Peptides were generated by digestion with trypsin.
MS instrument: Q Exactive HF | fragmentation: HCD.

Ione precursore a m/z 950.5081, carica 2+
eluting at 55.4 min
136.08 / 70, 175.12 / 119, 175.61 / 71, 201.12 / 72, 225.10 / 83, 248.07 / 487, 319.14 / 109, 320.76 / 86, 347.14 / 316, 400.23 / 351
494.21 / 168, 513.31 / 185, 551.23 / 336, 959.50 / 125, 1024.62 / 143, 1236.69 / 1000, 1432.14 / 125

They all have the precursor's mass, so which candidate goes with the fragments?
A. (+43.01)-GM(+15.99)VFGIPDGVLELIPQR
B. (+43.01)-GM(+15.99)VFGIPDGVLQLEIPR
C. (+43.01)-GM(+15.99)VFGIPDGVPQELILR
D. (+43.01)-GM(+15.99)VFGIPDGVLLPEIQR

A ((+43.01)-GM(+15.99)VFGIPDGVLELIPQR).

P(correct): 90%
Explained peaks: 175.12 is y1 | 248.07 is b2 | 319.14 is a3 | 347.14 is b3 | 400.23 is y3 | 494.21 is b4 | 513.31 is y4 | 551.23 is b5 | 1024.62 is y9 | 1236.69 is y11